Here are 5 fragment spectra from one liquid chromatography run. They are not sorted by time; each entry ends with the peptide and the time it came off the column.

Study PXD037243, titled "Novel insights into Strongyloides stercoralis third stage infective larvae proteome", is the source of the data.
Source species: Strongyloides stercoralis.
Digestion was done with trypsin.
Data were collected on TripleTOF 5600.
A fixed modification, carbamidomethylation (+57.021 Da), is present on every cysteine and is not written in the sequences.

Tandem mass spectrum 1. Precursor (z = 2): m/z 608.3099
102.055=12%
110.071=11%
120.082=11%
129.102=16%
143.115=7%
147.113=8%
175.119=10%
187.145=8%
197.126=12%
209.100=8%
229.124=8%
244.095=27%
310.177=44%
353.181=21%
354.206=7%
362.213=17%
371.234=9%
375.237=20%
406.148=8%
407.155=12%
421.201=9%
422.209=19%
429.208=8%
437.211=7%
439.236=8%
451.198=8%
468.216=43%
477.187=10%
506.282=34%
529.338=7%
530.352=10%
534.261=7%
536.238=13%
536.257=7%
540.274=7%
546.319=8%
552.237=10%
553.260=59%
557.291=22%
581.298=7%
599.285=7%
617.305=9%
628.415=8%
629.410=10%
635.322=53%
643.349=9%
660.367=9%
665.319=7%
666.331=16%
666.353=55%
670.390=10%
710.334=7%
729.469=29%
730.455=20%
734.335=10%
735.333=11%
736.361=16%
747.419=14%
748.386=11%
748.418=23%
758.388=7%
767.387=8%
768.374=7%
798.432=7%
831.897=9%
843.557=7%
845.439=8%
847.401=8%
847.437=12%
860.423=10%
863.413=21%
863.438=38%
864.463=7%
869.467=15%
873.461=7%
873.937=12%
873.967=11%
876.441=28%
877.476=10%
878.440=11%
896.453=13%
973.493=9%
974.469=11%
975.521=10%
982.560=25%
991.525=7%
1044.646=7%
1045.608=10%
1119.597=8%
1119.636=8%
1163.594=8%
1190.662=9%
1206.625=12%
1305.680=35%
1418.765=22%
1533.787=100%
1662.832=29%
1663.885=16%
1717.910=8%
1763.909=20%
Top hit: (-17.03)-QIQDLEMSLR [99%]
Peak labels:
ion	m/z
Imm-E	102.06
y1+	175.12
a2+	197.13
b3+	353.18
y3+	375.24
b4+	468.22
y4+	506.28
b5+	581.30
y5-H2O+	617.31
y5+	635.32
b6+	710.33
y6+	748.42
y7-H2O+	845.44
y7+	863.44
y8-H2O+	973.49
y8-NH3+	974.47
Likely also present: KLEGELQAIHADLDETLNEYK/4 at m/z 608.06, with y1+ 147.11, y2+ 310.18, b3+ 371.23, y5+ 666.35, b9+ 982.56, b11+ 1190.66, b12+ 1305.68, b13+ 1418.77
RT (min): 17.6

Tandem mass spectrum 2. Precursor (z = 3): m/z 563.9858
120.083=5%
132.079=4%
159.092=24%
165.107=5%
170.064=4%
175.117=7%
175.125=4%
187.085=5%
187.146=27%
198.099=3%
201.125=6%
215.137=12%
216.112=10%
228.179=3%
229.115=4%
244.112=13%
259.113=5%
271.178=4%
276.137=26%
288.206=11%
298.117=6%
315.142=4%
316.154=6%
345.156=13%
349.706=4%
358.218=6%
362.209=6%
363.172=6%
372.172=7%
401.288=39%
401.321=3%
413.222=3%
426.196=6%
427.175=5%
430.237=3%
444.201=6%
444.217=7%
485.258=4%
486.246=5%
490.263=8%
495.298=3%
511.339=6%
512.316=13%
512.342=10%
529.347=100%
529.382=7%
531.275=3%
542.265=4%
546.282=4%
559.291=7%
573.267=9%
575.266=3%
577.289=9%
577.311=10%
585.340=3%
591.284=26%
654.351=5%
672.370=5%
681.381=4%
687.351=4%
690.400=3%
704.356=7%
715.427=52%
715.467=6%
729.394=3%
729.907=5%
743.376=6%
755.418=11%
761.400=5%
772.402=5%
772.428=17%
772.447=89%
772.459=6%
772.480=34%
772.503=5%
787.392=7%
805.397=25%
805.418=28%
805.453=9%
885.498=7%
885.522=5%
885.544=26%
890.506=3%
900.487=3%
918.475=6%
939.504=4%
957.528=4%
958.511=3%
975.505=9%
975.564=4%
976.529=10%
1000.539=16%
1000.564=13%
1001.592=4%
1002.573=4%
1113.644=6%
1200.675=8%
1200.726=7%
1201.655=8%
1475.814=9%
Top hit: TIFQSLDIGWQLLR [99%]
Peak labels:
ion	m/z
Imm-F	120.08
Imm-W	159.09
y1+	175.12
a2+	187.15
internal-SL	201.13
b2+	215.14
y2-NH3+	271.18
internal-FQ	276.14
y2+	288.21
internal-SLD	316.15
y5-NH3++	349.71
y5++	358.22
b3+	362.21
y3+	401.29
b4+	490.26
y4-H2O+	511.34
y4-NH3+	512.32
y4+	529.35
b5-H2O+	559.29
b5+	577.29
b6-H2O+	672.37
y5+	715.43
y12-H2O++	729.39
y6-NH3+	755.42
y6+	772.45
b7-H2O+	787.39
b7+	805.42
y7+	885.52
a8+	890.51
b8-H2O+	900.49
b8+	918.48
b9+	975.51
y8+	1000.56
y9+	1113.64
y10+	1200.68
y12+	1475.81
RT (min): 22.9

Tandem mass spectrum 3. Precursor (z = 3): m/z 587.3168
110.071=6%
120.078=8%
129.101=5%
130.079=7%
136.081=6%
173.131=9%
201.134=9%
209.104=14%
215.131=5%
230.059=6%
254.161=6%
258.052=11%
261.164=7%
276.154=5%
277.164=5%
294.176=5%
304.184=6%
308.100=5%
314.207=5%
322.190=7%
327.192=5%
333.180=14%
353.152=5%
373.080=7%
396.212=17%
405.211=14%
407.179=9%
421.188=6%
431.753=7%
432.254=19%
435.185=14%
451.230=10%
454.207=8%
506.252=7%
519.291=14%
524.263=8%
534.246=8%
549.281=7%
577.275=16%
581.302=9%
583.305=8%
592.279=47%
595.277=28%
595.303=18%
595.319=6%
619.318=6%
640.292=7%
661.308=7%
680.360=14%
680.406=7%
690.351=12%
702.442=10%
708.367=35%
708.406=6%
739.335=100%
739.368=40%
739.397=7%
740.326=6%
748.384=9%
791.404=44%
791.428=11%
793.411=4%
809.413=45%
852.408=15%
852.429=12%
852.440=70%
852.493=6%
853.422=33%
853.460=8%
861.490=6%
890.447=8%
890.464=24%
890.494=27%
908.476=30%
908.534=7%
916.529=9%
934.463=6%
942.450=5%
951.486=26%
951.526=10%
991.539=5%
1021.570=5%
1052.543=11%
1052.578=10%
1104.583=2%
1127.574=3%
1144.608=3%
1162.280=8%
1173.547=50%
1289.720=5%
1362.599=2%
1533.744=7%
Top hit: HALESGLTVIFCVGEK [90%]
Peak labels:
ion	m/z
Imm-H	110.07
Imm-F	120.08
y1-H2O+	129.10
b2+	209.10
y2+	276.15
internal-LTV	314.21
b3+	322.19
y3+	333.18
b8-H2O++	396.21
b8++	405.21
internal-IFC	421.19
y4+	432.25
b4+	451.23
b6-H2O+	577.28
precursor-H2O+++	581.30
y5+	592.28
b6+	595.28
b7-H2O+	690.35
b7+	708.37
y6+	739.34
b8-H2O+	791.40
b8+	809.41
y7+	852.43
b9-H2O+	890.46
b9+	908.48
y8-NH3+	934.46
y8+	951.49
b10+	1021.57
y9+	1052.54
RT (min): 16.7

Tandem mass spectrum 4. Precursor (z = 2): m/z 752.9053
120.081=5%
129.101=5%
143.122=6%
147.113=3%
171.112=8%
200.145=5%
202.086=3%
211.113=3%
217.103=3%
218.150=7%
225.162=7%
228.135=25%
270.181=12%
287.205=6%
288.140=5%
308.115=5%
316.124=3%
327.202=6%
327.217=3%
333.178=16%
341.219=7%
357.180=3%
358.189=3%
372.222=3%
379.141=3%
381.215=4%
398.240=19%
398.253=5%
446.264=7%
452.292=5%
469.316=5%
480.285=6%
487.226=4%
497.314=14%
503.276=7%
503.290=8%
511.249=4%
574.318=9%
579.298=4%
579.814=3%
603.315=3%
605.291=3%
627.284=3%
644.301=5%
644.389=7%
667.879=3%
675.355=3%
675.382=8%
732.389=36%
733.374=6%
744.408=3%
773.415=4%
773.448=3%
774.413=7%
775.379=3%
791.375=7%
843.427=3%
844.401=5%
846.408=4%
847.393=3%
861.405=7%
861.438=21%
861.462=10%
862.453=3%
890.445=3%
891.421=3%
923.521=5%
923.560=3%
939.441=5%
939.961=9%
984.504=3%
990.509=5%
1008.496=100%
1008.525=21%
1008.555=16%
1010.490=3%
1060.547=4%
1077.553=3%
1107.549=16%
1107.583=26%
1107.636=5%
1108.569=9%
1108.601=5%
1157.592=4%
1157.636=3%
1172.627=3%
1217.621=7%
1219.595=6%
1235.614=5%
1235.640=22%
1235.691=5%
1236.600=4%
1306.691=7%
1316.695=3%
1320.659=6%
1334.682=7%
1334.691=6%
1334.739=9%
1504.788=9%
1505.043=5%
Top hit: AVVQVFEGTAGIDAK [99%]
Peak labels:
ion	m/z
Imm-F	120.08
y1-H2O+	129.10
y1+	147.11
b2+	171.11
y2+	218.15
internal-VQ	228.14
b3+	270.18
internal-VVQ	327.20
y3+	333.18
y8-NH3++	358.19
b4-NH3+	381.22
b4+	398.24
y4+	446.26
b5-NH3+	480.29
b5+	497.31
y5+	503.28
y6+	574.32
y7+	675.36
y8+	732.39
b7+	773.42
y9-H2O+	843.43
y9-NH3+	844.40
y9+	861.44
b10-H2O+	984.50
y10+	1008.50
y11+	1107.58
b12+	1172.63
y12-H2O+	1217.62
y12+	1235.61
y13-H2O+	1316.70
y13+	1334.69
precursor+	1504.79
RT (min): 13.8

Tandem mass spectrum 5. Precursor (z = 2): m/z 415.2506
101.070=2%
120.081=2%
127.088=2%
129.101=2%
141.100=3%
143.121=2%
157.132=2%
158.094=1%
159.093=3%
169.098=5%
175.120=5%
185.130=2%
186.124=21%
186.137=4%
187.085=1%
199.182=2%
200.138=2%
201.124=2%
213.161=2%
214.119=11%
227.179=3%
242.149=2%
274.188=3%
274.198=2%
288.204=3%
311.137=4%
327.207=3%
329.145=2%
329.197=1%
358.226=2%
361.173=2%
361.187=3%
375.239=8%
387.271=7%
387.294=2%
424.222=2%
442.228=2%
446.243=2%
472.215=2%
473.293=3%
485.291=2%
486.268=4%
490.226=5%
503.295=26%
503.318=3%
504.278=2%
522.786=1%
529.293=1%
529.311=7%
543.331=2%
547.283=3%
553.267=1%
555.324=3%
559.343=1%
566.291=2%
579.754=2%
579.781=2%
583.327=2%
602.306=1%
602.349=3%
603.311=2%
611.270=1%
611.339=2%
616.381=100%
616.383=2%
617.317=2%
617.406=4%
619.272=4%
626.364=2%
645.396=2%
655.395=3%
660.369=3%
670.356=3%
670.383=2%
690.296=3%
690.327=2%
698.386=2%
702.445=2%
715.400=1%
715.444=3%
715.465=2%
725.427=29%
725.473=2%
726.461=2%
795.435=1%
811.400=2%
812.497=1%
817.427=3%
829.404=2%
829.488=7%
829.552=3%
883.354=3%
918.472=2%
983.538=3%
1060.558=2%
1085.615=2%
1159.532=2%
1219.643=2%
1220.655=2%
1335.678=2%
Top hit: NVLQSIR [99%]
Peak labels:
ion	m/z
Imm-Q	101.07
y1-NH3+	158.09
y1+	175.12
a2+	186.12
internal-SI	201.12
internal-VL	213.16
b2+	214.12
internal-LQ	242.15
y2+	288.20
b3+	327.21
y6++	358.23
y3+	375.24
y4-H2O+	485.29
y4-NH3+	486.27
y4+	503.30
y5+	616.38
y6+	715.44
precursor+	829.49
Likely also present: EAQLLAEEADR/3 at m/z 415.55, with b3+ 329.15, y3+ 361.19, b4+ 442.23, y4+ 490.23, y5+ 619.27
RT (min): 10.3